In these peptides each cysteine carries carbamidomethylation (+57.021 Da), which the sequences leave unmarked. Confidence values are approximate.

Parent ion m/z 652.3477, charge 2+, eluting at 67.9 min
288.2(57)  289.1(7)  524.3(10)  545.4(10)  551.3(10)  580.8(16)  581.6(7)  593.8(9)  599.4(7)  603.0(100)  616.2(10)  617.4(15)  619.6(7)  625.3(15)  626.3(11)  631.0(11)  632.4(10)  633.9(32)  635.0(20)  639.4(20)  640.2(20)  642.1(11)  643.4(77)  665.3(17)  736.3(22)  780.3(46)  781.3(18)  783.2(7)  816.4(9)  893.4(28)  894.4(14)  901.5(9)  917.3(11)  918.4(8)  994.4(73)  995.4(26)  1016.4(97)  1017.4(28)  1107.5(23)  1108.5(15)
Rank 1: VPITLDFDDIR
ID confidence: 99%
Modifications: none; Formula: C59H94N14O19; Precursor error: -0.9 ppm; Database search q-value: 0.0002; Residues whose order the peaks leave open: F7-D8, I10-R11
Annotation: 603.0 y10^2+ | 1016.4 b9 | 643.4 prec-18^2+ | 994.4 y8 | 288.2 y2 | 780.3 y6 | 893.4 y7 | 1017.4 b9 13C | 995.4 y8 13C | 1107.5 y9 | 639.4 b6 | 781.3 y6 13C | 665.3 y5 | 1108.5 y9 13C | 894.4 y7 13C | 524.3 b5 | 901.5 b8

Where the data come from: The protease used was trypsin. Fragmented by CID. Fragment masses are of low resolution, good to about 0.5 m/z.